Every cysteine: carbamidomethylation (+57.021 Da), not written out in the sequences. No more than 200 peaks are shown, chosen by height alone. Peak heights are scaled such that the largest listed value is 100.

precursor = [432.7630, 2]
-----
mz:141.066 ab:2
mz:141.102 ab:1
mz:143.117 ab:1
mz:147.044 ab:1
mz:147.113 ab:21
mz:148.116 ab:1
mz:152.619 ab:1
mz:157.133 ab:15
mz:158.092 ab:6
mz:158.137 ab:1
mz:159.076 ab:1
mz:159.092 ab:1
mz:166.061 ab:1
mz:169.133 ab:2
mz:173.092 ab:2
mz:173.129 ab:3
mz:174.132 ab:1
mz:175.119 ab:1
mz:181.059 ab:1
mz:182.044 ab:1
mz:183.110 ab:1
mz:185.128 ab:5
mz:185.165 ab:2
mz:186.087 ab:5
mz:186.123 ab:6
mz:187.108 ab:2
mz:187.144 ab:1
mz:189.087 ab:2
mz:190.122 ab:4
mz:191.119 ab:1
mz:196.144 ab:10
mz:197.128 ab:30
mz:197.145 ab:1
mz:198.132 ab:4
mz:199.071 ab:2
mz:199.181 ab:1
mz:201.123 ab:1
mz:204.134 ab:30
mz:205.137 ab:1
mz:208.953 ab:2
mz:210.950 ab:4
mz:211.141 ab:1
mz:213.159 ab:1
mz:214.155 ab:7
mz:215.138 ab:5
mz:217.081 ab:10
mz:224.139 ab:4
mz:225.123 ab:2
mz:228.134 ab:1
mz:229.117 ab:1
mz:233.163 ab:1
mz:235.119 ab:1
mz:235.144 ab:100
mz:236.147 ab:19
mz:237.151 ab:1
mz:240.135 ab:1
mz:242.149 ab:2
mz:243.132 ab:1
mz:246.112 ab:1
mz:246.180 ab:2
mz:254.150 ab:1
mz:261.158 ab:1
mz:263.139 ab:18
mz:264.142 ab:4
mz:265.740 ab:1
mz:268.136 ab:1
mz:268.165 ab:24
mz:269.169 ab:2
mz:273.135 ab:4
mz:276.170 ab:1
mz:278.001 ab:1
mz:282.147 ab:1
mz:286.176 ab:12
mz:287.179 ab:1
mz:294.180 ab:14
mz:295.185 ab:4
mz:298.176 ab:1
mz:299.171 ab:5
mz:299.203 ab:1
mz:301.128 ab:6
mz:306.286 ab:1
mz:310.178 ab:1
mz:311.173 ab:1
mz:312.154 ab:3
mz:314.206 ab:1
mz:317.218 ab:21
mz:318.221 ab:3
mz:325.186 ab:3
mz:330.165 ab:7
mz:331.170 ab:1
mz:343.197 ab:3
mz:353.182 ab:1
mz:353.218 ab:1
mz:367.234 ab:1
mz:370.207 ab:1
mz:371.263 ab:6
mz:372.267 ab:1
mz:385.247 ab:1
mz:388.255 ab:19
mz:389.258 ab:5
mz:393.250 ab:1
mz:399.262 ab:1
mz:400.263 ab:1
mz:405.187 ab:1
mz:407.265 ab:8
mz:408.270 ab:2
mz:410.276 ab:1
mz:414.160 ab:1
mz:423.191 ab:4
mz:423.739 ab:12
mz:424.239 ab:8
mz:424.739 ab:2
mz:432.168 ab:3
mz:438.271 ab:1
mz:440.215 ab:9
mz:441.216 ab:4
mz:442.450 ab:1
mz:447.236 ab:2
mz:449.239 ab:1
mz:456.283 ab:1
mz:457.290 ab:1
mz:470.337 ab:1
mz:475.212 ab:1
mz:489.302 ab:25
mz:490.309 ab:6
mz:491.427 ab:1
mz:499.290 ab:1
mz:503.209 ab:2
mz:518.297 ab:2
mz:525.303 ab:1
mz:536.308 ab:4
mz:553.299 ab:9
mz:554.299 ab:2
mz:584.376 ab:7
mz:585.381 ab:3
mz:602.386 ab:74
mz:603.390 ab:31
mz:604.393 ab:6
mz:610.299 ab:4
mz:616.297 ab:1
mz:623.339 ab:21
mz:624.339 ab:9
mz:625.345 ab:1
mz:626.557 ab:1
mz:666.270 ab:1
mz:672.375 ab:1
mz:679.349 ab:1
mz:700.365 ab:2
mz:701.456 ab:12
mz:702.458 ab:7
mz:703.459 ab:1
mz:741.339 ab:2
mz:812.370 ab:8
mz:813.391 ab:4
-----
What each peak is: y1 147.11 | y2 204.13 | y3 317.22 | y4 388.26 | y5 489.30 | y6 602.39 | y7 701.46 | b2 263.14 | y2-H2O 186.12 | y2-NH3 187.11 | y6-H2O 584.38 | a2 235.14 | internal TA 173.09 | internal VL-CO 185.17 | internal LT-CO 187.14 | internal LT-H2O 197.13 | internal VL 213.16 | internal LT 215.14 | internal ALG 242.15 | internal LTA-H2O 268.17 | internal LTA 286.18 | internal VLT 314.21 | internal TALG 343.20 | internal VLTA 385.25 | internal LTAL 399.26 | y1 13C 148.12 | internal LT-H2O 13C 198.13 | y2 13C 205.14 | a2 13C 236.15 | a2 13C2 237.15 | b2 13C 264.14 | internal LTA-H2O 13C 269.17 | internal LTA 13C 287.18 | y3 13C 318.22 | y4 13C 389.26 | y5 13C 490.31 | y6-H2O 13C 585.38 | y6 13C 603.39 | y6 13C2 604.39 | y7 13C 702.46 | y7 13C2 703.46
Matches:
- YVLTALGK: confident
Modified residues: none | Backbone bonds with an ion: 7 of 7 | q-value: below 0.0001 | Source protein: Cyclic nucleotide-binding domain-containing protein (B9G79_02585, A0A1Z3N4Y6) | Protein positions: 275-282 | Taxon: Bdellovibrio bacteriovorus | Order taken from the database: none
Looks chimeric with: ALNALAMYHYK, 3+, precursor 432.22. Ions: b2 185.13 | b3 299.17 | y2 310.18 | b4 370.21 | y3 447.24 | y4 610.30 | y5 741.34 | y6 812.37

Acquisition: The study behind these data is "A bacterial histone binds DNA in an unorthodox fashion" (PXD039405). Sample details: organism: Bdellovibrio bacteriovorus; material: cells; extract: whole cell extract; method: Q Exactive, HCD, 120 min gradient. The proteins underwent trypsin digestion. The data were collected using HCD fragmentation.